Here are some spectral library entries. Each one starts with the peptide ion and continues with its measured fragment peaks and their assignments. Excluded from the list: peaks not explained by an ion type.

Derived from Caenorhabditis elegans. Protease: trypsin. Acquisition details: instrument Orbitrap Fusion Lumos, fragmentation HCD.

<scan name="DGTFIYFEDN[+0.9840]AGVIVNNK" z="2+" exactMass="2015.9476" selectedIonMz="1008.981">
<mzs>120.081 256.094 261.158 270.184 274.106 375.204 403.162 421.174 474.270 587.347 814.489 929.517 1000.470 1026.542 1044.525 1173.582 1483.680 1596.788</mzs>
<intensities>53 100 53 62 84 75 83 52 52 56 52 55 52 55 60 47 43 54</intensities>
<ion>"immonium F" "b3-H2O" "y2" "internal GVI" "b3" "y3" "b4-H2O" "b4" "y4" "y5" "y8" "y9" "prec-NH3^2" "y10-H2O" "y10" "y11" "y13" "y14"</ion>
</scan>
Confidence: near certain